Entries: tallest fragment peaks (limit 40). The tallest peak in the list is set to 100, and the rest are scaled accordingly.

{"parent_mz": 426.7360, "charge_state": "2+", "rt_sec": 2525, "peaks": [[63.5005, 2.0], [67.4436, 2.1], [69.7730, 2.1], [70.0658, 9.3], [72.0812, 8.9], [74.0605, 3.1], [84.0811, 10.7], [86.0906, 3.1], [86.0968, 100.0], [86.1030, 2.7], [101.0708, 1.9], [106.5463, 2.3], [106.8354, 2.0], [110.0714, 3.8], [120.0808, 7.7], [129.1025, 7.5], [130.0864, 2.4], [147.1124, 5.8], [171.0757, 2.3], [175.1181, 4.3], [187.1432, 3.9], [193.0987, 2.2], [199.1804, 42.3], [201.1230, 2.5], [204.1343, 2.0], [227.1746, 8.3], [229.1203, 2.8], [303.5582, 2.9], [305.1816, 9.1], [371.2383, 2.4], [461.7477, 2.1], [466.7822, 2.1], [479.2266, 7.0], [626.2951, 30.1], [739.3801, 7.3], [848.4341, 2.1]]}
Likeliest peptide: LLFC(+71.04)TGK (moderate, 70%); LIFC(+71.04)TGK (very weak, 30%)
I/L variants: identical fragment masses.
Marked peaks under the best match:
| m/z | ion |
|---|---|
| 147.1124 | y1 +K |
| 204.1343 | y2 +G |
| 305.1816 | y3 +T |
| 479.2266 | y4 +C(+71.04) |
| 626.2951 | y5 +F |
| 739.3801 | y6 +L |
| 227.1746 | b2 +LL |
| 129.1025 | y1-H2O |
| 130.0864 | y1-NH3 |
| 199.1804 | a2 |
| 74.0605 | T immonium |
| 84.0811 | K-NH3 immonium |
| 86.0968 | L/I immonium |
| 120.0808 | F immonium |

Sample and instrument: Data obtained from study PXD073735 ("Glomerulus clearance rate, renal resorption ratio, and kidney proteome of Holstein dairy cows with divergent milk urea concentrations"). Organism(s): Bos taurus. Recorded for this sample: strain: German Holstein; material: kidney cortex and medulla; medium: total mixed ration, 15% crude protein. Protease: trypsin. Instrument for these spectra: Q Exactive HF.